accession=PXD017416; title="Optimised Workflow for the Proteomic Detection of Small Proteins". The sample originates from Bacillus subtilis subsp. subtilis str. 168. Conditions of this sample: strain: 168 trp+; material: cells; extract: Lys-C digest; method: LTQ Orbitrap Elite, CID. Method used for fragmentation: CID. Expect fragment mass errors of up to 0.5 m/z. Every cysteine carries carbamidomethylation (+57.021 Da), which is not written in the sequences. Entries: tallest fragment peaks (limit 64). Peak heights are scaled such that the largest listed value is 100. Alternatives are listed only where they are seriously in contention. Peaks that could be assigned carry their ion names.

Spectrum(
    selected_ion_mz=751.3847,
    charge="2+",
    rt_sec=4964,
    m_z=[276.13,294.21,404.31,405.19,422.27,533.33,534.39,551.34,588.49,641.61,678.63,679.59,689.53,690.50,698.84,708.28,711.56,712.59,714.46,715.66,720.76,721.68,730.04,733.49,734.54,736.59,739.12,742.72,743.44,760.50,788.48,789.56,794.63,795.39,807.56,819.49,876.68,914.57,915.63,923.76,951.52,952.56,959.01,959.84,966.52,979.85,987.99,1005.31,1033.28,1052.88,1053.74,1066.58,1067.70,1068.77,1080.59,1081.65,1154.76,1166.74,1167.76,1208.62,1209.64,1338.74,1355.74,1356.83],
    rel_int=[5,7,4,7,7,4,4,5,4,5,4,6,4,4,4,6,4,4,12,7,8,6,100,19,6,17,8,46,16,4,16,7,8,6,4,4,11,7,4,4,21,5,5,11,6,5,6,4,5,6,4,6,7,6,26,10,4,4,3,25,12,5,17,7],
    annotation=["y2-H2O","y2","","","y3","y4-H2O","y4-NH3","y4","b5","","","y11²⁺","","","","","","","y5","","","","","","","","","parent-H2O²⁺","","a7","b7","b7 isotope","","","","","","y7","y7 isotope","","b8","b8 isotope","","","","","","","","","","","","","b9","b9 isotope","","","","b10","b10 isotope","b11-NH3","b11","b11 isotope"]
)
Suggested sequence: (+43.01)-TSVTRSIYEQFK [90%]
Modifications: carbamylation on the N-terminus
Formula: C66H104N18O22
Theoretical neutral mass: 1500.7573 Da
Share of listed intensity explained: 43%
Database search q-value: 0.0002
Protein match: Uridine kinase (udk, O32033)
Precursor neutral mass: 1500.755 Da